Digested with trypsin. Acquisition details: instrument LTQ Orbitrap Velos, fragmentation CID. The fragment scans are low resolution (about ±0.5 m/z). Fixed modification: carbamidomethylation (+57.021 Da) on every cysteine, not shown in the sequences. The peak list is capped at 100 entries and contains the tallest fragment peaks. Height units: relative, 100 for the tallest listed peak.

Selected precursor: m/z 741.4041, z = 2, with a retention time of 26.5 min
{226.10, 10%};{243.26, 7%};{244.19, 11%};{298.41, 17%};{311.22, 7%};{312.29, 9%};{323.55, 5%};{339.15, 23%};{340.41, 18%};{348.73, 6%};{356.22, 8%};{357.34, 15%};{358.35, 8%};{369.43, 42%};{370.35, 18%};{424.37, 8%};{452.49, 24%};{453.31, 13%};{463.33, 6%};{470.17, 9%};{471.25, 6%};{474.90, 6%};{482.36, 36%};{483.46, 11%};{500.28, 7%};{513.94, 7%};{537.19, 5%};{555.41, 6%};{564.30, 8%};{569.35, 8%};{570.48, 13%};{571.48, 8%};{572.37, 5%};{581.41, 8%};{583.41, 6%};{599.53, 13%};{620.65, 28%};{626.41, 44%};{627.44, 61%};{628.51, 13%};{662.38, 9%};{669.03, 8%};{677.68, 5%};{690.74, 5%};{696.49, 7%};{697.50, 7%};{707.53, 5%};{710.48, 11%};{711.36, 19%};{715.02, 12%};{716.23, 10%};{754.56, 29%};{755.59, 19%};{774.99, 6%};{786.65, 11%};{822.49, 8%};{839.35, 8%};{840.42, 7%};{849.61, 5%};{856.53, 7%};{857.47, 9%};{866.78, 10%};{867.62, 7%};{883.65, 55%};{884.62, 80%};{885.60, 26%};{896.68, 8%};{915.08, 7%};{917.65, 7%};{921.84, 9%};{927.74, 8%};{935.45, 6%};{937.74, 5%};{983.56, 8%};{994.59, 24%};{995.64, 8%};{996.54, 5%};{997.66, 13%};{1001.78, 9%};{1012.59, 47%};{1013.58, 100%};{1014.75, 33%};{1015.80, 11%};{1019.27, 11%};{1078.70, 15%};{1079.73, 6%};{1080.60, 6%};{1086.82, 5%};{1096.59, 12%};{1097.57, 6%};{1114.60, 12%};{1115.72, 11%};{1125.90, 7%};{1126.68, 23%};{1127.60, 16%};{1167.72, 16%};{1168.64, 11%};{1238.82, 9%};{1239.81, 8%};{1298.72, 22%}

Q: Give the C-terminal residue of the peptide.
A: Arginine, symbol R.

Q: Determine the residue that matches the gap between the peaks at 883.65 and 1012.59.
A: Between the peaks lies a gap of 128.94, matching glutamate (E), for which the residue mass is 129.04.

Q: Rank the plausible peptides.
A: ENLLEEQGSIALR(+10.01) (prob. 0.99)

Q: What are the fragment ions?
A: b2-H2O+ at 226.10 | b2+ at 244.19 | y2+ at 298.41 | b3-H2O+ at 339.15 | b3+ at 357.34 | y3+ at 369.43 | b4-H2O+ at 452.49 | b4+ at 470.17 | y4+ at 482.36 | y4+ M+1 at 483.46 | y5+ at 569.35 | b5-H2O+ at 581.41 | b5+ at 599.53 | y6+ at 626.41 | b6-H2O+ at 710.48 | b6-NH3+ at 711.36 | y7+ at 754.56 | b7-NH3+ at 839.35 | b7+ at 856.53 | y8+ at 883.65 | b9-NH3+ at 983.56 | y9-H2O+ at 994.59 | y9-H2O+ M+1 at 995.64 | y9+ at 1012.59 | b10-NH3+ at 1096.59 | b10-NH3+ M+1 at 1097.57 | y10+ at 1125.90 | b11-NH3+ at 1167.72 | b11-NH3+ M+1 at 1168.64 | y11+ at 1238.82 | y11+ M+1 at 1239.81

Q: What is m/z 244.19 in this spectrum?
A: You are looking at b2+ at m/z 244.19, which corresponds to the first 2 residues (EN), charge 1+.